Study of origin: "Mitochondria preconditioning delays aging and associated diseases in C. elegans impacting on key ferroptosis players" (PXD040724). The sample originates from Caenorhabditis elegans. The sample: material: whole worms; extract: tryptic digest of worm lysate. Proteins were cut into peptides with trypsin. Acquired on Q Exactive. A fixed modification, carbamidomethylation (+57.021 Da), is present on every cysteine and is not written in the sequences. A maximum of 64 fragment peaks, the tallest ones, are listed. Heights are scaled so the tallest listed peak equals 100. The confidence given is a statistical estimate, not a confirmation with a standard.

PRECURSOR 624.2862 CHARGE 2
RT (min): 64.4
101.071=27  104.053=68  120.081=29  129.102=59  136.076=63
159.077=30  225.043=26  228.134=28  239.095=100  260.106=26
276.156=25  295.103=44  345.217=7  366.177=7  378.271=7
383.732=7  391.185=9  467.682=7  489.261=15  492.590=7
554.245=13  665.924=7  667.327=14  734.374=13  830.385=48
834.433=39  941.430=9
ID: ASMQYLYDEK
Confidence: high, 99%
Calculated monoisotopic mass: 1246.5540 Da; Share of listed intensity explained: 50%; Protein match: Ethanolamine-phosphate phospho-lyase homolog 1 (eppl-1, P91408); Protein's organism: Caenorhabditis elegans; Order taken from the database: A1-S2, M3-Q4, E9-K10
Marked peaks: 276.156 is y2; 391.185 is y3; 554.245 is y4; 667.327 is y5; 830.385 is y6; 159.077 is b2; 129.102 is y1-H2O; 941.430 is y7-NH3; 101.071 is imm(Q); 104.053 is imm(M); 136.076 is imm(Y)